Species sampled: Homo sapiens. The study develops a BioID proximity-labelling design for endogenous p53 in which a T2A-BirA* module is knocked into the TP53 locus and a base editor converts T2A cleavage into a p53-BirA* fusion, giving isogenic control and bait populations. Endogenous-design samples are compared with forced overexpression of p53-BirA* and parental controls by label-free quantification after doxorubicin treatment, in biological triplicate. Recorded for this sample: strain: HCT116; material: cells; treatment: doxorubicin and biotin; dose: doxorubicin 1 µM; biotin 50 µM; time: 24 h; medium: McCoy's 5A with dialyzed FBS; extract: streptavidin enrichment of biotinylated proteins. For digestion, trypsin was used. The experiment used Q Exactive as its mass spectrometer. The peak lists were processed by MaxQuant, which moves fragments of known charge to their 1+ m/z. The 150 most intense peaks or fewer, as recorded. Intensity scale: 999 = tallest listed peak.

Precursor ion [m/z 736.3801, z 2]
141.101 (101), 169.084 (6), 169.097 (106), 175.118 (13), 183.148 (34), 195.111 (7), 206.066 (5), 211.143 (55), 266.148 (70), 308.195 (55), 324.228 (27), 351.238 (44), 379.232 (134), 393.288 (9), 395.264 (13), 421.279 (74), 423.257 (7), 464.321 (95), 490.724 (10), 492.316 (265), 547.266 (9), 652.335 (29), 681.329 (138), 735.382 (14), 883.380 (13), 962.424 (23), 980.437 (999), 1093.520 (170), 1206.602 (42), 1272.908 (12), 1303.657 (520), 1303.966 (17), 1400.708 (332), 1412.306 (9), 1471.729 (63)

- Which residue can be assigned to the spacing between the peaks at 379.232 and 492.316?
  Taking the difference yields 113.084, in agreement with leucine or isoleucine (L/I), residue mass 113.084.

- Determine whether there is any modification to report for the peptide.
  Negative.

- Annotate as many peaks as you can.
  175.118 [y1 +R], 681.329 [y6], 883.380 [y8 +SD], 980.437 [y9 +P], 490.724 [y9++], 1093.520 [y10 +L], 547.266 [y10++], 1206.602 [y11 +L], 1303.657 [y12 +P], 652.335 [y12++], 1400.708 [y13 +P], 169.097 [b2 +AP], 266.148 [b3 +P], 379.232 [b4 +L], 492.316 [b5 +L], 962.424 [y9-H2O], 141.101 [a2], 351.238 [a4], 464.321 [a5], 183.148 [int PL-CO], 195.111 [int PP], 211.143 [int PL], 308.195 [int PPL], 324.228 [int PLL], 421.279 [int PPLL]

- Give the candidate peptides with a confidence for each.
  #1 APPLLPSDTGQGYR (99%)

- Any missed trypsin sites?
  Count: 0.

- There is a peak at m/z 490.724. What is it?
  m/z 490.724 is due to y9++, that is, the last 9 residues (PSDTGQGYR), charge 2+.

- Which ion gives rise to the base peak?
  m/z 980.437 is assigned as y9, that is, the last 9 residues (PSDTGQGYR), charge 1+.

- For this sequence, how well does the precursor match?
  Calculation gives m/z 736.3806, hence an error of -0.7 ppm.